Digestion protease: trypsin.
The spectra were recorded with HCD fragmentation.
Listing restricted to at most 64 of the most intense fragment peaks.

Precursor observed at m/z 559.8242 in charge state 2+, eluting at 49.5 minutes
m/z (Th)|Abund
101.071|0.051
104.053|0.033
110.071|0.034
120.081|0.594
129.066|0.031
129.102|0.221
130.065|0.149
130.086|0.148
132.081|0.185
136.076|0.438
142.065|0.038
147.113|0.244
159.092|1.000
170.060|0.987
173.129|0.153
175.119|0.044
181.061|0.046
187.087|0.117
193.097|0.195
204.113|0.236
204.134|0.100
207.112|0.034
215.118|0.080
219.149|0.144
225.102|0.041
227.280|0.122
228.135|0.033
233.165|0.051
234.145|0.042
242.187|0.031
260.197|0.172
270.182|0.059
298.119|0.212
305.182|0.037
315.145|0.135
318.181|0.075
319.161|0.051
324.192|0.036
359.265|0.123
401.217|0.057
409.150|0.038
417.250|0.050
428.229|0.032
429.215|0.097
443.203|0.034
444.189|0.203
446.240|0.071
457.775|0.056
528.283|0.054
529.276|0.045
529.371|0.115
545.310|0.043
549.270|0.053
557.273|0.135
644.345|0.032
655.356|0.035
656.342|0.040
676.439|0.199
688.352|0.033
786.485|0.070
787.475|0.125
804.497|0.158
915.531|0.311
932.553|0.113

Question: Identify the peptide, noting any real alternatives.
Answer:
  WQQFGLVLK (prob. 99%)

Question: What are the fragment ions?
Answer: 101.07 Imm-Q, 120.08 Imm-F, 129.10 y1-H2O, 130.09 y1-NH3, 147.11 y1, 159.09 Imm-W, 242.19 y2-H2O, 260.20 y2, 270.18 int GLV, 298.12 b2-NH3, 315.15 b2, 318.18 int FGL, 359.27 y3, 417.25 int FGLV, 443.20 b3, 446.24 int QFGL, 529.37 y5, 676.44 y6, 787.48 y7-NH3, 804.50 y7, 915.53 y8-NH3, 932.55 y8

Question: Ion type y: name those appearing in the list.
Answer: y1, y2, y3, y5, y6, y7 and y8.

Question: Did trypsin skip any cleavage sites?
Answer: None present.

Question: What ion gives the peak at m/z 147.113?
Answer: m/z: 147.113 | Ion: y1 | Description: the last residue (K), charge 1+

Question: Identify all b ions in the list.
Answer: b2 and b3.